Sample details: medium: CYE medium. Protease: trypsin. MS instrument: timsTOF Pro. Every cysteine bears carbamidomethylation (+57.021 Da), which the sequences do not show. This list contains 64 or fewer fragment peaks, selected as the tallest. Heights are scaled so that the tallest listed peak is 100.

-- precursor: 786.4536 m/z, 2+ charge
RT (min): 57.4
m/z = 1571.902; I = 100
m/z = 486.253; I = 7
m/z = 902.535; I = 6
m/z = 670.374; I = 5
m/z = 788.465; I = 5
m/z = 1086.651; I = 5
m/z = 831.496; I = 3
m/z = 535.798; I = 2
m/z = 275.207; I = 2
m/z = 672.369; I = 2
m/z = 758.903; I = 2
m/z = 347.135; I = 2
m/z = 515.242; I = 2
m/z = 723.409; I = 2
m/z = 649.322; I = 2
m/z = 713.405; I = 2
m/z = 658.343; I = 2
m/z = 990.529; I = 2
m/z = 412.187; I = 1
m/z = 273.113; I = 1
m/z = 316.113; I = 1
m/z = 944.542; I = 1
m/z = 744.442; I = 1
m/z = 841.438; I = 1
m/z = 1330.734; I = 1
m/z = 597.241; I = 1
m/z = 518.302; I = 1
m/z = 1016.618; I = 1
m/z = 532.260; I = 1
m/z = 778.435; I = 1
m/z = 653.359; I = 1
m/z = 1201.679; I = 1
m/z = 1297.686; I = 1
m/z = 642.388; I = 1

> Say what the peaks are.
mz,ion
275.21,y2
831.50,y7
902.54,y8
1086.65,y10
1201.68,y11
1330.73,y12
486.25,b4
670.37,b6
535.80,b10++
1297.69,b12
713.41,b13++
653.36,b6-NH3
723.41,b7-H2O
1571.90,precursor
316.11,internal EDA

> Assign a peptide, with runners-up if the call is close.
KIEDAIASLENIKK (almost certain, 99%)

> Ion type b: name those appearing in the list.
b4, b6, b10, b12 and b13.

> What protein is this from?
Hydrophobic/amphiphilic exporter-1, HAE1 family (SAMN05444388_101682, A0A1M5H3U1), residues 66 to 79.